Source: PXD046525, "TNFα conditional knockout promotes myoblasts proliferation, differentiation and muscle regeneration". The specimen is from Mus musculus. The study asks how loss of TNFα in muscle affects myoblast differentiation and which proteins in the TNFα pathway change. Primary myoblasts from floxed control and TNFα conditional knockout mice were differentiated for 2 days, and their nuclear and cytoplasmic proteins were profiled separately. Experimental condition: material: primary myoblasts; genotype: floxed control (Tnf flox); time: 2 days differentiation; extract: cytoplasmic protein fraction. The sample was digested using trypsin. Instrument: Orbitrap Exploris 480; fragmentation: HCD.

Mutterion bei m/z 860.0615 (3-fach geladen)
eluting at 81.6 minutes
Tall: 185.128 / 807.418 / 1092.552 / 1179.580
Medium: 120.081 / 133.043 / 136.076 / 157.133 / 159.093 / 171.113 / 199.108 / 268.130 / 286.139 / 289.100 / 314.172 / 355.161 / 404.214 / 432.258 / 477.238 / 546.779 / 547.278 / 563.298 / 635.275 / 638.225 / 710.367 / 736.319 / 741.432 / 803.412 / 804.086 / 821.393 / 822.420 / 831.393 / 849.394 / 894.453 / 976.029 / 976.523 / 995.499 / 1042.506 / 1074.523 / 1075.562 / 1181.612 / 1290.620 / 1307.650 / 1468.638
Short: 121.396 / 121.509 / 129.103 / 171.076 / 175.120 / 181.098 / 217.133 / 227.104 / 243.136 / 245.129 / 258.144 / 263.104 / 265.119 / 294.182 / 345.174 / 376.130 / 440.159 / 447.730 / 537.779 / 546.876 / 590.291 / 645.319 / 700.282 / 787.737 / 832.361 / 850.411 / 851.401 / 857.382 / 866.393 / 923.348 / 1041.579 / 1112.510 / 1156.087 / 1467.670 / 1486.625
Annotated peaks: y1 +R = 175.12; y4 +GSL = 432.26; y5 +M = 563.30; y6 +F = 710.37; y7 +P = 807.42; y7²⁺ = 404.21; y8 +S = 894.45; y8²⁺ = 447.73; y9 +T = 995.50; y10 +P = 1092.55; y10²⁺ = 546.78; y11 +S = 1179.58; y11²⁺ = 590.29; y12 +Q = 1307.65; y13 +C(+57.02) = 1467.67; b2 +AL = 185.13; b3 +E = 314.17; b4 +Y = 477.24; b7 +SN(+0.98)G = 736.32; b8 +I = 849.39; b13 = 1486.63; y10-H2O²⁺ = 537.78; y12-NH3 = 1290.62; y12-H2O²⁺ = 645.32; b8-H2O = 831.39; b8-NH3 = 832.36; a2 = 157.13; internal GI = 171.11; internal PT-H2O = 181.10; internal PT = 199.11; internal PF-CO = 217.13; internal LE = 243.14; internal PF = 245.13; internal GSL = 258.14; internal FD = 263.10; internal N(+0.98)GI = 286.14; internal C(+57.02)Q = 289.10; internal C(+57.02)QS = 376.13; imm. F = 120.08; imm. C(cam) = 133.04; imm. Y = 136.08
Match: ALEYSN(+0.98)GIFDC(+57.02)QSPTSPFMGSLR
Confidence: probable, 95%
PTMs: deamidation on N6 and carbamidomethylation on C11; Calculated monoisotopic mass: 2577.1516 Da; Error: +4.3 ppm; Matched intensity: 71%; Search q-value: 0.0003; Measured neutral mass: 2577.163 Da